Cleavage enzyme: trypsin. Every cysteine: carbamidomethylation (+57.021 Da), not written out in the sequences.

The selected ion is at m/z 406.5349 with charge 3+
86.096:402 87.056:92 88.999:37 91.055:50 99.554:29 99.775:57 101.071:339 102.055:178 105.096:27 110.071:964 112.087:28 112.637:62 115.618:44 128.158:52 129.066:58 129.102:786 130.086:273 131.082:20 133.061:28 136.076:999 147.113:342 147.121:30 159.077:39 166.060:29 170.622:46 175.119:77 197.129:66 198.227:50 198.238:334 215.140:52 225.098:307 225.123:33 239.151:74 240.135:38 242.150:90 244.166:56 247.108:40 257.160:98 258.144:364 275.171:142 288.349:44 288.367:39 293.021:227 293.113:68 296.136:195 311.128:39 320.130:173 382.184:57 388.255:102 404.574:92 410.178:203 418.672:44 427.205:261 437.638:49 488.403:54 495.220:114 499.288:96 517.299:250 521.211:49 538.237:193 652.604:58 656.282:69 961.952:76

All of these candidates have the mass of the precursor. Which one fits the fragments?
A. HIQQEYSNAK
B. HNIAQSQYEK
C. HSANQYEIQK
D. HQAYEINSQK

HSANQYEIQK, option C.

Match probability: 0.99
Interpreted peaks:
- imm. L/I, 86.096
- imm. N, 87.056
- imm. Q, 101.071
- imm. E, 102.055
- imm. H, 110.071
- y1-H2O, 129.102
- y1-NH3, 130.086
- internal SA-CO, 131.082
- imm. Y, 136.076
- y1, 147.113
- internal SA, 159.077
- b2, 225.098
- internal IQ, 242.150
- y2-H2O, 257.160
- y2-NH3, 258.144
- y2, 275.171
- internal YE, 293.113
- b3, 296.136
- a4, 382.184
- y3, 388.255
- b4, 410.178
- y4-H2O, 499.288
- y4, 517.299
- b5-NH3, 521.211
- b5, 538.237